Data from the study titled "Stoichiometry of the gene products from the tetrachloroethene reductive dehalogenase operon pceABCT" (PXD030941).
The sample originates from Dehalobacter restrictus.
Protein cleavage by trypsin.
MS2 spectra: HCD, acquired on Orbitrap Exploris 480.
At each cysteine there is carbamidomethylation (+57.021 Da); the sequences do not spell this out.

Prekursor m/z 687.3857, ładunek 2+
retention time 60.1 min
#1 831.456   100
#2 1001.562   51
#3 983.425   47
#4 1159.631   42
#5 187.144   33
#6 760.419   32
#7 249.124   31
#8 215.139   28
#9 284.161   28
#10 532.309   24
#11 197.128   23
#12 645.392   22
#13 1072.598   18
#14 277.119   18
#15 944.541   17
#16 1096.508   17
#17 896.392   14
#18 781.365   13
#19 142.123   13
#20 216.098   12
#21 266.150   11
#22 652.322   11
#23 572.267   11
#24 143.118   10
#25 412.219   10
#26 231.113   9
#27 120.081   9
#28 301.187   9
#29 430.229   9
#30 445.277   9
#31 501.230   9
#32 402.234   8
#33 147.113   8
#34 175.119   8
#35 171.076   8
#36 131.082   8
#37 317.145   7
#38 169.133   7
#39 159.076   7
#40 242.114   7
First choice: LTSAGIADISNAIK
Est. probability: 99%
Other contenders: nothing close
Modified residues: none
Elemental formula: C59H104N16O21
Theoretical neutral mass: 1372.7562 Da
Intensity explained: 66%
Cleavages seen: 10 of 13
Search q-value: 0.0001
Source protein: Gamma-glutamyl phosphate reductase (proA, A0A857DIY0)
Location: 73-86
Species: Dehalobacter restrictus
Measured neutral mass: 1372.757 Da
Explained peaks:
#1 831.456   100 [y8]
#2 1001.562   51 [y10]
#3 983.425   47 [unassigned]
#4 1159.631   42 [y12]
#5 187.144   33 [a2]
#6 760.419   32 [y7]
#7 249.124   31 [unassigned]
#8 215.139   28 [b2]
#9 284.161   28 [b3-H2O]
#10 532.309   24 [y5]
#11 197.128   23 [b2-H2O]
#12 645.392   22 [y6]
#13 1072.598   18 [y11]
#14 277.119   18 [unassigned]
#15 944.541   17 [y9]
#16 1096.508   17 [unassigned]
#17 896.392   14 [unassigned]
#18 781.365   13 [unassigned]
#19 142.123   13 [unassigned]
#20 216.098   12 [internal SAG]
#21 266.150   11 [unassigned]
#22 652.322   11 [unassigned]
#23 572.267   11 [unassigned]
#24 143.118   10 [unassigned]
#25 412.219   10 [b5-H2O]
#26 231.113   9 [unassigned]
#27 120.081   9 [unassigned]
#28 301.187   9 [unassigned]
#29 430.229   9 [b5]
#30 445.277   9 [y4]
#31 501.230   9 [unassigned]
#32 402.234   8 [a5]
#33 147.113   8 [y1]
#34 175.119   8 [unassigned]
#35 171.076   8 [unassigned]
#36 131.082   8 [internal SA-CO]
#37 317.145   7 [internal TSAG]
#38 169.133   7 [unassigned]
#39 159.076   7 [internal SA]
#40 242.114   7 [unassigned]